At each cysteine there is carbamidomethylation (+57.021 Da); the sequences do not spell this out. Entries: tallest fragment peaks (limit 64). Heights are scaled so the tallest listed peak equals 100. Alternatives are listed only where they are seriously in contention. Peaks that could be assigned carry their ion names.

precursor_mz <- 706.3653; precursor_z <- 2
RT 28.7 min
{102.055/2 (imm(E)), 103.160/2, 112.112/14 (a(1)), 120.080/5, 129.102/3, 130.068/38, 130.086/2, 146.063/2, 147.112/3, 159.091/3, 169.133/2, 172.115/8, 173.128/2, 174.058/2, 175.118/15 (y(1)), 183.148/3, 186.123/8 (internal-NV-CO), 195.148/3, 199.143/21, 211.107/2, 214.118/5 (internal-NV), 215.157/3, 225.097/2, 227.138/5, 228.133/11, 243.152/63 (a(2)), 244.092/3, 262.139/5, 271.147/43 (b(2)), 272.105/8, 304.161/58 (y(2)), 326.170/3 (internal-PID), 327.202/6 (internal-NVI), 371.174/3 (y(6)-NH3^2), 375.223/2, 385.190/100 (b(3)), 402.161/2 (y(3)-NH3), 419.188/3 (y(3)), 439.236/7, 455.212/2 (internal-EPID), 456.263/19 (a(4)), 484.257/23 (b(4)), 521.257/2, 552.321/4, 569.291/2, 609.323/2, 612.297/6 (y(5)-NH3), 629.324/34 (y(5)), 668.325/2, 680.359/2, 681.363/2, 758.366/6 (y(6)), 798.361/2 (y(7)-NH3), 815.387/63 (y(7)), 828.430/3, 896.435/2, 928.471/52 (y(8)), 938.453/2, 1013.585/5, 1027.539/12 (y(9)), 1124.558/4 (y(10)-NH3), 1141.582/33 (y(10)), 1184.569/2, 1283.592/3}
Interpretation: (+26)-IMNVIGEPIDER
Estimated probability: 85%
Other candidates: none
Modified residues: an acetaldehyde adduct on the N-terminus | Theoretical neutral mass: 1410.7177 Da | Mass error: -1.2 ppm | Cleavages seen: 9 of 11 | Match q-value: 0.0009 | From protein: ATP synthase F(1) complex catalytic subunit beta, mitochondrial (Atp5f1b, P56480) | Residues: 144-155 | Residues whose order the peaks leave open: I1-M2, P8-I9

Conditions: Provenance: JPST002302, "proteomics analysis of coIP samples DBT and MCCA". Sample source (organism): Mus musculus. Sample details: genotype: wild type; treatment: IgG control pull-down. The digestion used trypsin. Instrument = Q Exactive; fragmentation = HCD.